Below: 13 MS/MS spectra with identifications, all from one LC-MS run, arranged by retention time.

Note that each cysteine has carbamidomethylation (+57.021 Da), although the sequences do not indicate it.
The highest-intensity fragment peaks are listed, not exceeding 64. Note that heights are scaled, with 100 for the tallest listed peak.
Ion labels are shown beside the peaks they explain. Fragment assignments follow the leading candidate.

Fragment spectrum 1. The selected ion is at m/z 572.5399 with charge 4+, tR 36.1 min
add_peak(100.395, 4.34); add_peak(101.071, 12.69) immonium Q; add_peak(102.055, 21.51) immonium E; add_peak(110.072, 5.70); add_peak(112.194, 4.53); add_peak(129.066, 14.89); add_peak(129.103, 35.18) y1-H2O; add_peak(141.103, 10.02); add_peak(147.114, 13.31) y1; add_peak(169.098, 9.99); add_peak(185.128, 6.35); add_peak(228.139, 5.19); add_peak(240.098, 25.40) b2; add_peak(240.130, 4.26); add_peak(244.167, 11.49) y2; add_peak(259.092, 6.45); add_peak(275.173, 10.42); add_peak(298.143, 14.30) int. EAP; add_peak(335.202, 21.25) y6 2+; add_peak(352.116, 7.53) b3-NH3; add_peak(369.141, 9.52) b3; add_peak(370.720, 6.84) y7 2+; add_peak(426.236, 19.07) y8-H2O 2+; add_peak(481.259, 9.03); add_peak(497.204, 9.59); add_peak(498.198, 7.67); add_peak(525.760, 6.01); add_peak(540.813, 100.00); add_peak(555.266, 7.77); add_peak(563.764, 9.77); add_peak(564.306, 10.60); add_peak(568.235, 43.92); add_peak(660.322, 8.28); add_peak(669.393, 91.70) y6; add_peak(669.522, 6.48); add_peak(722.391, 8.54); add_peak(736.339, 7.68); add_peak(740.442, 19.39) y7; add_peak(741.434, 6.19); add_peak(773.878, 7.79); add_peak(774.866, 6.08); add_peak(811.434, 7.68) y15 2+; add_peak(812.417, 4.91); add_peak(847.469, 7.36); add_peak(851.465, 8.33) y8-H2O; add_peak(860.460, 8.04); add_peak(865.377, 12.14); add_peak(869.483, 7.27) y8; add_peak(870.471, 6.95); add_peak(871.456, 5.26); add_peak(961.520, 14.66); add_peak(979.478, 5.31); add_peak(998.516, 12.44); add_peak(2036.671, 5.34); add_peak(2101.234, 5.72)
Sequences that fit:
- [Gln->pyro-Glu]-QQEEAPAEKPAQQEAPAEKPK (good)
Molecular formula: C98H155N27O36; Bonds covered: 8 of 20; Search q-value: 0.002

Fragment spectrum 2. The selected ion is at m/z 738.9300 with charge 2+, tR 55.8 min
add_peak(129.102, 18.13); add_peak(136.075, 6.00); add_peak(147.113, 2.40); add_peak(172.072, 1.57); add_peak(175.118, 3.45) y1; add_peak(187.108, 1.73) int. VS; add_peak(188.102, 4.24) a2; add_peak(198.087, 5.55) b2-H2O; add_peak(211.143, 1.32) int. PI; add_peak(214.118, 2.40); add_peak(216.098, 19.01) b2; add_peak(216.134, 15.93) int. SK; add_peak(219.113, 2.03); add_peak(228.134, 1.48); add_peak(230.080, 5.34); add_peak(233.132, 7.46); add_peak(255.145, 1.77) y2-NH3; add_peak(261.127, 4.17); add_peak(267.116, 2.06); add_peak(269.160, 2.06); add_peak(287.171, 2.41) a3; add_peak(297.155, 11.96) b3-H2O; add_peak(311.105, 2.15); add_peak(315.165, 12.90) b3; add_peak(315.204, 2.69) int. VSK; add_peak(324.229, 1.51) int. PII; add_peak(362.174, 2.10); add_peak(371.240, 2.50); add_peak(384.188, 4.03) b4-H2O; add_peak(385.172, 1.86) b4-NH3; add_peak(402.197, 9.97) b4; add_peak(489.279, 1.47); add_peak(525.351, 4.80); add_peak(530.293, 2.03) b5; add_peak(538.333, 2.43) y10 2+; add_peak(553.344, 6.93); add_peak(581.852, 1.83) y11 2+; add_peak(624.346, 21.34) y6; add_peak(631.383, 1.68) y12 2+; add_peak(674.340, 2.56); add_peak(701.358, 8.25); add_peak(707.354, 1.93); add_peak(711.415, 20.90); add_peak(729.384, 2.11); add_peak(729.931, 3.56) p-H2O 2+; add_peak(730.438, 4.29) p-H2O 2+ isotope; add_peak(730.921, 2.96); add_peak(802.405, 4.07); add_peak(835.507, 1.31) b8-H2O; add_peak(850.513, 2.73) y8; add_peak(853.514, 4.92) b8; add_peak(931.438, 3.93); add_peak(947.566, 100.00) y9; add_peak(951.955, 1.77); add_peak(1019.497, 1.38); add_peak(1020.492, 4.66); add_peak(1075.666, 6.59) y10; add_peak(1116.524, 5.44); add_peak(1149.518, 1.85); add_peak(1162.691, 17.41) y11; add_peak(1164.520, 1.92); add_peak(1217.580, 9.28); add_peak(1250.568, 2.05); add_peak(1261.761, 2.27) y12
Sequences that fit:
- NTVSKPIIPSPAPR (firm)
Molecular formula: C66H113N19O19; Bonds covered: 7 of 13; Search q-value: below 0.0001
Apparently also in the isolation window: M[Oxidation]ITGQETPDGGSIR/2 at m/z 739.35, with b2 261.127, b3 362.174, y5 489.279, y7 701.358, y8 802.405, y11 1116.524, y12 1217.580

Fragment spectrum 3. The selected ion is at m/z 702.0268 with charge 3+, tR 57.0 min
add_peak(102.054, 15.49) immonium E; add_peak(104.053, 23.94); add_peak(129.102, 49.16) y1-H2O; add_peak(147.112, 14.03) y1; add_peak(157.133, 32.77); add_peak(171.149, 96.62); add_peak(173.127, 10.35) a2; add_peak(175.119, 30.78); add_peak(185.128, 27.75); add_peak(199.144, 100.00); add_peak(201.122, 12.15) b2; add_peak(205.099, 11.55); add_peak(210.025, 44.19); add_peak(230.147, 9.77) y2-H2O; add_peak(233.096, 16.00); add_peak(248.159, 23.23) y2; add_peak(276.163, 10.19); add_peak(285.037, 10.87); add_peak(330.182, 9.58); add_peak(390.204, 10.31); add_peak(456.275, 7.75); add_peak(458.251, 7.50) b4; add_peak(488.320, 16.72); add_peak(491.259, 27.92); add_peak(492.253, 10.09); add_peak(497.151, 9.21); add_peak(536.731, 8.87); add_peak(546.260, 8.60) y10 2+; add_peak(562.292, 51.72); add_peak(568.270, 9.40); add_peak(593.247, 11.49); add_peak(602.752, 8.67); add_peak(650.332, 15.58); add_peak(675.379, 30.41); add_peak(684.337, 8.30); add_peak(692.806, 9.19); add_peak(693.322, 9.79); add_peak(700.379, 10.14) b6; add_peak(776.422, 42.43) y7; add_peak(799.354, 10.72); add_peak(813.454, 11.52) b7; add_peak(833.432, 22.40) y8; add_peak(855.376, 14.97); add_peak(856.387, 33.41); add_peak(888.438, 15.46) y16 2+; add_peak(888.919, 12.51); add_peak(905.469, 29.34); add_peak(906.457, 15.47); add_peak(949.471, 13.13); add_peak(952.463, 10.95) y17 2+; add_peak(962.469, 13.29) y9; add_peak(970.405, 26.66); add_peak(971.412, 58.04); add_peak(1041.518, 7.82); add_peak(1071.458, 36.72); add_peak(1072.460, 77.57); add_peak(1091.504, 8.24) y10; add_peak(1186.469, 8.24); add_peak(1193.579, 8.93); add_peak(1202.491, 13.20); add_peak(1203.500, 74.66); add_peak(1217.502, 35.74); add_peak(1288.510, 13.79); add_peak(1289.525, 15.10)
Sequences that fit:
- VTKEELLAEEEGEAKAETK (good)
Molecular formula: C89H150N22O36; Bonds covered: 11 of 18; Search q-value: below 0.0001
Apparently also in the isolation window: VVMTDGTEYETR/2 at m/z 700.82, with y1 175.119, b2 199.144, y2 276.163, b3 330.182, y4 568.270, y7 855.376, y8 970.405, y9 1071.458, y10 1202.491

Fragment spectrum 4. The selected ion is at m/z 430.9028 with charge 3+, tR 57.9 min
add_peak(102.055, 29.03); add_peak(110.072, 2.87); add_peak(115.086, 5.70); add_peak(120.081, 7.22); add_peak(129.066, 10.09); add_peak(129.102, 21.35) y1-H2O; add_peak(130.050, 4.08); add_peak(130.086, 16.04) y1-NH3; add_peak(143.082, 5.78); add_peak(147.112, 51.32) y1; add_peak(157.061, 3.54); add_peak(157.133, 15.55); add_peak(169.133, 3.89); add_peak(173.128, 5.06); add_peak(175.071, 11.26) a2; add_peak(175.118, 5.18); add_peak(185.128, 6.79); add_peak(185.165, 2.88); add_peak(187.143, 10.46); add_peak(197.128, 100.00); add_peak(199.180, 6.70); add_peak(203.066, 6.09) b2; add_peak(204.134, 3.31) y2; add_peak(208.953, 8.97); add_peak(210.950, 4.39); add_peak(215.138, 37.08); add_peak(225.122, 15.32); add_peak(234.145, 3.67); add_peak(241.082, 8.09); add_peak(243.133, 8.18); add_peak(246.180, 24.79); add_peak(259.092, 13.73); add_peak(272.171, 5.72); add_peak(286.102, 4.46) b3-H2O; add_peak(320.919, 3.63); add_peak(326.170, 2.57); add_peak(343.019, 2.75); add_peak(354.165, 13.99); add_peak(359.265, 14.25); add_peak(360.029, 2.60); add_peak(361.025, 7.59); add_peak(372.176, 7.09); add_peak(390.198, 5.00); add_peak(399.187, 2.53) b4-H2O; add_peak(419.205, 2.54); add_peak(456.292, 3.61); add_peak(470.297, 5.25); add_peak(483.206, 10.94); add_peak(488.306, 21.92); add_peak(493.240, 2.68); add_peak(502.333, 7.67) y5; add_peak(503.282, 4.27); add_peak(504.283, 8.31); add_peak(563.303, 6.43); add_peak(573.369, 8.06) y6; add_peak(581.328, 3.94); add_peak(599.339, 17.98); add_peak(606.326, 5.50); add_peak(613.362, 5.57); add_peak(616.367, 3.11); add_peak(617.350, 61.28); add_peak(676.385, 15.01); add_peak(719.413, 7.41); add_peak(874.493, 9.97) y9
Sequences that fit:
- DSTISDVAGLKGK (firm)
Molecular formula: C54H95N15O21; Bonds covered: 6 of 12; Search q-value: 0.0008

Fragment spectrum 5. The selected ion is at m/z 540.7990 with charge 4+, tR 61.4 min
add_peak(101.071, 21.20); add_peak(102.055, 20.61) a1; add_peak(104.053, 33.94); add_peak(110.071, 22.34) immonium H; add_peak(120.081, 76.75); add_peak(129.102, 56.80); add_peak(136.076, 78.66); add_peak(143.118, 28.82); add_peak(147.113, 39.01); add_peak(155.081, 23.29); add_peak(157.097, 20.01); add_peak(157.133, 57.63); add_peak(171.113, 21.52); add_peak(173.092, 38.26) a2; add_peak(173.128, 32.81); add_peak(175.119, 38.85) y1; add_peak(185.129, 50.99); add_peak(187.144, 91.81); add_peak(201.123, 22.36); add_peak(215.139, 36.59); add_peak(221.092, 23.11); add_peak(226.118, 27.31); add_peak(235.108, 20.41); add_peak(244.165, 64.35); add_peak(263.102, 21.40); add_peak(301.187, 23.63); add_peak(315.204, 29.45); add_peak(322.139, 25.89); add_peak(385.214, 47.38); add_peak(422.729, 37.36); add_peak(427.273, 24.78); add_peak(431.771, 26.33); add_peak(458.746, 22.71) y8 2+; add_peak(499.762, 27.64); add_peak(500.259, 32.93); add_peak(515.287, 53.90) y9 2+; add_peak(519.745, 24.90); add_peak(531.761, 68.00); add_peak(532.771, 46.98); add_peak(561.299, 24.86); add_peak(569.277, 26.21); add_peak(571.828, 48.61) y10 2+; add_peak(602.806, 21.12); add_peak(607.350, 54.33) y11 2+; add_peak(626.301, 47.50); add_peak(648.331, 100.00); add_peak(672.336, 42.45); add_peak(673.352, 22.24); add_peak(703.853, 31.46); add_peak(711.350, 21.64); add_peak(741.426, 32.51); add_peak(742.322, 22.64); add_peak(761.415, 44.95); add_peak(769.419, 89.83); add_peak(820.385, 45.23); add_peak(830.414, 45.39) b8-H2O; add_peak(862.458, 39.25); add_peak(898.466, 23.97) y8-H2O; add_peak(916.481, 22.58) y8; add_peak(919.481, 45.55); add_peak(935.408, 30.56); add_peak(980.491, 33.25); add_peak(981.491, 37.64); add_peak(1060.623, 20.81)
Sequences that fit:
- EAPVHLSNVAIIDKDGKPTR (good)
Molecular formula: C94H158N28O30; Bonds covered: 5 of 19; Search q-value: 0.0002; Protein: Large ribosomal subunit protein uL24 (rplX, Q1MID0); Protein positions: 60-79; Protein's organism: Rhizobium johnstonii
Apparently also in the isolation window: YGTLSDTIGR/2 at m/z 541.78, with b2 221.092, b3 322.139, y5 561.299, y6 648.331, y7 761.415, y8 862.458, y9 919.481

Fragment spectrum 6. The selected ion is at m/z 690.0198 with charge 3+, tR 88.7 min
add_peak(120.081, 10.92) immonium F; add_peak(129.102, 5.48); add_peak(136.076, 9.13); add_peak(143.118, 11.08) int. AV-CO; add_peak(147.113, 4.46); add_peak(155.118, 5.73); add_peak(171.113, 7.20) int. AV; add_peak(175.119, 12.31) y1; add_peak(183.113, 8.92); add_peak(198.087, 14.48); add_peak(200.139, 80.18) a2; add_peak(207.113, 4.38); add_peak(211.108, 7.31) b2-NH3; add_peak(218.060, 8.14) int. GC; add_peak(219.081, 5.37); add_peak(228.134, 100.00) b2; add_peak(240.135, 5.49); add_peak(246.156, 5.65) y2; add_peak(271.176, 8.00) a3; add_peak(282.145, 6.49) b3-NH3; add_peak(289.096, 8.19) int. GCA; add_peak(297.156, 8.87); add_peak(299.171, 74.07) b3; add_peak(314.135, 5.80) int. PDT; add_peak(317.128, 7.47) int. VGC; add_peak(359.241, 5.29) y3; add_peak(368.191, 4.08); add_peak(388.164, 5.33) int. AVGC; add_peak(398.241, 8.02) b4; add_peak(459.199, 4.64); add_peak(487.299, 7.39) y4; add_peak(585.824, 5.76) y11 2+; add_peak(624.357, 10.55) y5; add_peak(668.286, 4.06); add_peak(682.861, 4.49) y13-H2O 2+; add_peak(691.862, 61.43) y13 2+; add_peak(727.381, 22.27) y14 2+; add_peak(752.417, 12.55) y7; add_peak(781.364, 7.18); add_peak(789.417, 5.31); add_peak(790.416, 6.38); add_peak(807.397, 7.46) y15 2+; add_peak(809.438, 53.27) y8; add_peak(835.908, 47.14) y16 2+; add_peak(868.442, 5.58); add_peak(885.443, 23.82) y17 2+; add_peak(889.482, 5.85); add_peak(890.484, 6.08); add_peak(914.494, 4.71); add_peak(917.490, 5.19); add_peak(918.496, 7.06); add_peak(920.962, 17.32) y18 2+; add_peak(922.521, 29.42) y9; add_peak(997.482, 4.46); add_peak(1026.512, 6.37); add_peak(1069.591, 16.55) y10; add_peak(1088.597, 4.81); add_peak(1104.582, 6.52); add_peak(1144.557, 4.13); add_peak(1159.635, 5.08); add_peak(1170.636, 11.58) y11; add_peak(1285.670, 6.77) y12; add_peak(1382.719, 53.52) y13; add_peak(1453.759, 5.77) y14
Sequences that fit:
- NLAVGCAPDTFLGGAHQLAR (firm)
Molecular formula: C89H142N28O27S; Bonds covered: 17 of 19; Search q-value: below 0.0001

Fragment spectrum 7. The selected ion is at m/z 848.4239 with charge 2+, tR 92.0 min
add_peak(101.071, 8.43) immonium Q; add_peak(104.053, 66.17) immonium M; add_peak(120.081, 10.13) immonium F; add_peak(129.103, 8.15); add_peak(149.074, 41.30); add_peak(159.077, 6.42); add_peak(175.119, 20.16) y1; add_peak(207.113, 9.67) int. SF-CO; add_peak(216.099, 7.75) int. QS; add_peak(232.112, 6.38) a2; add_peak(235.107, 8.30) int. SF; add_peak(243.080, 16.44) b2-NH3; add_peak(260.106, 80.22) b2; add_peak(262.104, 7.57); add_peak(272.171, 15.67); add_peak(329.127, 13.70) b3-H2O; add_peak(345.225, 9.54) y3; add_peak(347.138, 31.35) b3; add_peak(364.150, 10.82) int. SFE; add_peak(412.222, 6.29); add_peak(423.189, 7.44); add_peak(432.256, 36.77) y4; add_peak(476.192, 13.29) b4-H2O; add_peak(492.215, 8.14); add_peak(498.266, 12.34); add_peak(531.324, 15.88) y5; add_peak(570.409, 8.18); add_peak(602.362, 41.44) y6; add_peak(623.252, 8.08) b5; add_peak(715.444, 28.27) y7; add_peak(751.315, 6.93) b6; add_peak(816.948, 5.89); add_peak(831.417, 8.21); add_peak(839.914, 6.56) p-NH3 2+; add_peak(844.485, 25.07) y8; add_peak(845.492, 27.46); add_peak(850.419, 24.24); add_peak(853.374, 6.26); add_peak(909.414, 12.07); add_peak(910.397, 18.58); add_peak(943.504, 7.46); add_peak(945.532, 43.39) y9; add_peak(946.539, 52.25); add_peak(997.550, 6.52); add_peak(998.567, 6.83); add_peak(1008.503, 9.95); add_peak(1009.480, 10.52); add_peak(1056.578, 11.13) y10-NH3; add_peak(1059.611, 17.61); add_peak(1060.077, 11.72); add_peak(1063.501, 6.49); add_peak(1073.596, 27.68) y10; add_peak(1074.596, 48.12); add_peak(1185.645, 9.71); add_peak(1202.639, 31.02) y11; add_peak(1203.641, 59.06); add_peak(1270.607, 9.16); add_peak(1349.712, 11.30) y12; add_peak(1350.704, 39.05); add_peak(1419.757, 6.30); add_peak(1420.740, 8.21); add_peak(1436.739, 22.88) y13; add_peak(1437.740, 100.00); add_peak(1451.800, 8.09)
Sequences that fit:
- MQSFEQTEIAVSGLR (firm)
Molecular formula: C72H118N20O25S; Bonds covered: 12 of 14; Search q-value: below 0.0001

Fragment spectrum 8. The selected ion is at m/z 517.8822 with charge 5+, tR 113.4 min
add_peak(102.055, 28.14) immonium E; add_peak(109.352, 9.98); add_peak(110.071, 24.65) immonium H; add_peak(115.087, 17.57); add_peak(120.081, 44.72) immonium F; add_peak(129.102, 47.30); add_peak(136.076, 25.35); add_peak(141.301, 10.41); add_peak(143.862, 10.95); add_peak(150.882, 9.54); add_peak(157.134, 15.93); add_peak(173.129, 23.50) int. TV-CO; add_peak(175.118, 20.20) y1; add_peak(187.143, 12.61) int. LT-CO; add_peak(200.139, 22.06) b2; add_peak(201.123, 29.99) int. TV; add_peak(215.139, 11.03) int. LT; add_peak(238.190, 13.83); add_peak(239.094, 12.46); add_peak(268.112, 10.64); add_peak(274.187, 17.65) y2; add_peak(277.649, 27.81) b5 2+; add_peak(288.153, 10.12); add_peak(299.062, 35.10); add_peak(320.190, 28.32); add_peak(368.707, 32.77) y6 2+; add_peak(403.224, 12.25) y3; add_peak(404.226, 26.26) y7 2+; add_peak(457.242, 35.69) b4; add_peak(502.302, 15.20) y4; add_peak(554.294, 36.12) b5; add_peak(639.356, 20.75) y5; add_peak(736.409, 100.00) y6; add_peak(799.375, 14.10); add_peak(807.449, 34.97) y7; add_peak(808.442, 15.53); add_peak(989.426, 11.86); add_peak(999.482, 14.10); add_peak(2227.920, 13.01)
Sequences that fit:
- AKQEPLTVFHSALENIAPHVEVR (good)
Molecular formula: C116H185N33O34; Bonds covered: 10 of 22; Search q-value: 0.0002; Protein: Small ribosomal subunit protein uS7 (rpsG, Q1MIE5); Protein positions: 54-76; Protein's organism: Rhizobium johnstonii

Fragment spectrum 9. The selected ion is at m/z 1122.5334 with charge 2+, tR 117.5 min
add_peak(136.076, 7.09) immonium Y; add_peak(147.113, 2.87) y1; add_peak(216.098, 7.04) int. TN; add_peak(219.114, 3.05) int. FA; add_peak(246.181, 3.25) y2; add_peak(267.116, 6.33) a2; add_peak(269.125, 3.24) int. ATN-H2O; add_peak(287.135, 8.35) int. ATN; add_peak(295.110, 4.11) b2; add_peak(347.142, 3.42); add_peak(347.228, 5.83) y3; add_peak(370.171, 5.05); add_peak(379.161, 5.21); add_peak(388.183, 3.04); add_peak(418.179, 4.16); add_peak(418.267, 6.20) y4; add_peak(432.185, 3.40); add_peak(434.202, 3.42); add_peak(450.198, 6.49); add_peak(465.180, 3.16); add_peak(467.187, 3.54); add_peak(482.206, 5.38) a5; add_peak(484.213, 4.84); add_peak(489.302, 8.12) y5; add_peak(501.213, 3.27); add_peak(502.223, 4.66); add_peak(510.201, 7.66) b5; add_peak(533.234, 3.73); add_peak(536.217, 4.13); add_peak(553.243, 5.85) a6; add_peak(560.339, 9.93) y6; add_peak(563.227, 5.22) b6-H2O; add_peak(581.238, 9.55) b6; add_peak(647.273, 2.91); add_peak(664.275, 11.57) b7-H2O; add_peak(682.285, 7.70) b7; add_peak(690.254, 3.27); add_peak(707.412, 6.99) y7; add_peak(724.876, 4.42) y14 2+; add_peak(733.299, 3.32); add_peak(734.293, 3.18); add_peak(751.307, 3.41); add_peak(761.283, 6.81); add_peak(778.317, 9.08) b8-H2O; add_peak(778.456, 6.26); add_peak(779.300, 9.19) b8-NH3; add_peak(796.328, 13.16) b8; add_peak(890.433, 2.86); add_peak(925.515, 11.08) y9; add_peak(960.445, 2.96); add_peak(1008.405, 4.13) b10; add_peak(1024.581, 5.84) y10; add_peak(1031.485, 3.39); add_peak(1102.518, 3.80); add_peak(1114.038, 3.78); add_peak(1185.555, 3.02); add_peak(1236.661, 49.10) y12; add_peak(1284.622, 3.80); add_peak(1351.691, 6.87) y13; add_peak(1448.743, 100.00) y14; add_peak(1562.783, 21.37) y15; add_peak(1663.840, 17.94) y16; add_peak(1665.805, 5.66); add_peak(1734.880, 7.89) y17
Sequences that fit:
- YMSGAATNPDPDVFAFAAATVK (firm)
Molecular formula: C101H150N24O32S; Bonds covered: 16 of 21; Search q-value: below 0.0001

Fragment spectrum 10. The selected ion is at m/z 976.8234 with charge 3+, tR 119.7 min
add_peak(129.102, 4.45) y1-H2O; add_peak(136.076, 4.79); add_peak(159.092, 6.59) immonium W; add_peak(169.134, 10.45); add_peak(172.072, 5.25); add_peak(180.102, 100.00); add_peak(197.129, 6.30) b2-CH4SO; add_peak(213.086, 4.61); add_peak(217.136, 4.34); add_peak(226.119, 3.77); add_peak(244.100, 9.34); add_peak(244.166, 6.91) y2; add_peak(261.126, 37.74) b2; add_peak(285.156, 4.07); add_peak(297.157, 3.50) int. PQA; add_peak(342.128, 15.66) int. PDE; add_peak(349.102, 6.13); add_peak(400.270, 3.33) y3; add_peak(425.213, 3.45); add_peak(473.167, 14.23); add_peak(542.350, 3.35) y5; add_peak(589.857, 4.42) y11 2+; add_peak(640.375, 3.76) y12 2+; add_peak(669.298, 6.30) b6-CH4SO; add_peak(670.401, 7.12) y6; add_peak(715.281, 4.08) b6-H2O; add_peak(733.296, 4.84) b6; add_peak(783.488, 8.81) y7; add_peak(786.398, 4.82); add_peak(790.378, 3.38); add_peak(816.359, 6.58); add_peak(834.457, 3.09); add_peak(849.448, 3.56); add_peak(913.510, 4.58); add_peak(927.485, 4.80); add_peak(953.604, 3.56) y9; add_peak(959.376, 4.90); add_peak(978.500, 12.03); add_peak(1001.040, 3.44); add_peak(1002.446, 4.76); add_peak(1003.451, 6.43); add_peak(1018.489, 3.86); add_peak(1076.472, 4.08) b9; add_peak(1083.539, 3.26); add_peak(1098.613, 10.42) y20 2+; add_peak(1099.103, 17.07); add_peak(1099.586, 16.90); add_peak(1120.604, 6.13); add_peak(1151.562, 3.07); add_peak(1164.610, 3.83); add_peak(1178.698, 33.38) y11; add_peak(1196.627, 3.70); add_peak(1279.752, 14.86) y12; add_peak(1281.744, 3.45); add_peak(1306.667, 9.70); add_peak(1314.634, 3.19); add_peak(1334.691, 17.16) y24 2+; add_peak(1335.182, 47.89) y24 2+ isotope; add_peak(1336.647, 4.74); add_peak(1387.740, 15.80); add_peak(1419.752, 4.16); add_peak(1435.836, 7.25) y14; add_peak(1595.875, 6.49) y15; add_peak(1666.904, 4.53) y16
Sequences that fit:
- IM[Oxidation]PDEMPVFWACGVTPQAVIQAARPK (firm)
Molecular formula: C131H206N34O36S3; Bonds covered: 14 of 25; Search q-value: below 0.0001

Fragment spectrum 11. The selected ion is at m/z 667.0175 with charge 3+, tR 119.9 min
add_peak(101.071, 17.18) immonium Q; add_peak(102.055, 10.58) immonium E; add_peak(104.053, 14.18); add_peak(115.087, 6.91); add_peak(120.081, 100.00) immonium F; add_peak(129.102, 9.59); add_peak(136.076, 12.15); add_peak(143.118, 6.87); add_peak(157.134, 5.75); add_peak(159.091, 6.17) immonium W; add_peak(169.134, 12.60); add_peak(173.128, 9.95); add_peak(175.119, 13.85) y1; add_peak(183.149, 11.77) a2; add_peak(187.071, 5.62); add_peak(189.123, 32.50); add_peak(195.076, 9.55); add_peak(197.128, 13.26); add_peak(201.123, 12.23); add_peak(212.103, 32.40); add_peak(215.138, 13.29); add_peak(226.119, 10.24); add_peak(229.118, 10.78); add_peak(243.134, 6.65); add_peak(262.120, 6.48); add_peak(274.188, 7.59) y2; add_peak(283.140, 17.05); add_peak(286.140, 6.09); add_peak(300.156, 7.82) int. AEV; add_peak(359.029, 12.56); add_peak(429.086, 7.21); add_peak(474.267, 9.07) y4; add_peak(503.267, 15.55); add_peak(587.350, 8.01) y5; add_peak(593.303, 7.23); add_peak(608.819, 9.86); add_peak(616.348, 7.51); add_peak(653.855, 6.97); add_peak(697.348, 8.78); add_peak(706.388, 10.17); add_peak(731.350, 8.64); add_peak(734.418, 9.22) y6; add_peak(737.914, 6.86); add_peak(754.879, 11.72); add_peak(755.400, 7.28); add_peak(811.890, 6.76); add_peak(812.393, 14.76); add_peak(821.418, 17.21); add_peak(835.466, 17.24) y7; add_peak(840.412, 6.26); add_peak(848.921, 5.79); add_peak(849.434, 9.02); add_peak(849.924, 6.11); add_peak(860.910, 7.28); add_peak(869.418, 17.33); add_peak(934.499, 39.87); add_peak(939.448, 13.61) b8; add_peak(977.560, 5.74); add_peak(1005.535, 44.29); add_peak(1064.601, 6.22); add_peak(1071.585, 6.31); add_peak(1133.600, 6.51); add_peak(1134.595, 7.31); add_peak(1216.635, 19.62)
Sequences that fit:
- LPNGEWLEPQTFIAEVR (good)
Molecular formula: C92H139N23O27; Bonds covered: 7 of 16; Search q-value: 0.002

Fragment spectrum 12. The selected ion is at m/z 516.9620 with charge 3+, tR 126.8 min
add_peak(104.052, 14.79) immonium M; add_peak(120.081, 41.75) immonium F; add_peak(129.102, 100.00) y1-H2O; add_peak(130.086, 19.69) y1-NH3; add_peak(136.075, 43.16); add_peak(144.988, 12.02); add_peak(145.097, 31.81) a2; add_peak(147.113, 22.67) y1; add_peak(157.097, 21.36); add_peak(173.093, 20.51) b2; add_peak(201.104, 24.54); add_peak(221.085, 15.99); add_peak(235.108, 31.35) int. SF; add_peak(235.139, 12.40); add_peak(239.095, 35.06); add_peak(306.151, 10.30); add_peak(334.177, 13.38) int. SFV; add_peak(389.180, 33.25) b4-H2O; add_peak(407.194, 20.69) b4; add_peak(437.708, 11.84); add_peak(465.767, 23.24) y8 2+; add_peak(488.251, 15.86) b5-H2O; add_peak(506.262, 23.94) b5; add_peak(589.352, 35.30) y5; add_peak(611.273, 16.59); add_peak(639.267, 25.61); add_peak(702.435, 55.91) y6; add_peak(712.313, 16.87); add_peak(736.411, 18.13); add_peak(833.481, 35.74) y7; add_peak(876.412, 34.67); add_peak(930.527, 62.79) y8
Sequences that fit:
- TASFVLPMLSLLEK (firm)
Molecular formula: C72H121N15O20S; Bonds covered: 8 of 13; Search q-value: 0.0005

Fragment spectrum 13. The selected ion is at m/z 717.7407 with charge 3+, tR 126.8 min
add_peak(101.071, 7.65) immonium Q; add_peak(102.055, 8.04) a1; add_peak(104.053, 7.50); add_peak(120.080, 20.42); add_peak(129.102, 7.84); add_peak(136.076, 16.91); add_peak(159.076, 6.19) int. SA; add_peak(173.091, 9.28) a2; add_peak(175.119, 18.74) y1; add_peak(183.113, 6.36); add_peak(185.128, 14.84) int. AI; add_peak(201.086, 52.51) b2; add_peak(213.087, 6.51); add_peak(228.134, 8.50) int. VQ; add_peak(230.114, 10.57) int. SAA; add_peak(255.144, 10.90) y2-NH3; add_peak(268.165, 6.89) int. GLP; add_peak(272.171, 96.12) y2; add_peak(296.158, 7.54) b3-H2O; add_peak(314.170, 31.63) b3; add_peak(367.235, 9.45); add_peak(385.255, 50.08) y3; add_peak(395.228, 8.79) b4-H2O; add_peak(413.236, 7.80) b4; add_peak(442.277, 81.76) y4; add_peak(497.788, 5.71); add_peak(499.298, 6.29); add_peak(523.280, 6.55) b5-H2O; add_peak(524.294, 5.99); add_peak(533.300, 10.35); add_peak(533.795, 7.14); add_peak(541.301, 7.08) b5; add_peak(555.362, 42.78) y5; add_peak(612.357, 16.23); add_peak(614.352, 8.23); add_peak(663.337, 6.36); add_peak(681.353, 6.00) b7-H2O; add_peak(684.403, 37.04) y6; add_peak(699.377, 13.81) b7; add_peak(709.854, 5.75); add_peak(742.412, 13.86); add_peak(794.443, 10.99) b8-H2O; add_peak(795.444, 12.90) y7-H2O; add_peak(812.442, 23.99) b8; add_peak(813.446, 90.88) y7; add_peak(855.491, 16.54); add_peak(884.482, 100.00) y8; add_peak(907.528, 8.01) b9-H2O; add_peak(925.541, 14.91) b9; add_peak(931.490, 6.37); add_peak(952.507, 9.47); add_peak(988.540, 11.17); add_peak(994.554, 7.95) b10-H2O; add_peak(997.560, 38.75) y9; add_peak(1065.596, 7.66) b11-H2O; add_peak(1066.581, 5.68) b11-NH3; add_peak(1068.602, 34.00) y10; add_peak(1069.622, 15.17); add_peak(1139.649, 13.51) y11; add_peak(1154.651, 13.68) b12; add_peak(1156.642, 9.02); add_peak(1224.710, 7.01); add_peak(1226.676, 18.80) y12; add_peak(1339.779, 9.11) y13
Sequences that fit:
- EAIVQSALLSAALAEEIGLPR (firm)
Molecular formula: C95H163N25O31; Bonds covered: 18 of 20; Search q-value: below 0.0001

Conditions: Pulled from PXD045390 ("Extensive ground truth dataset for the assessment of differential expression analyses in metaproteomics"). The proteins had been digested by trypsin. Mass spectrometer: Orbitrap Exploris 480. Fragmentation method: HCD.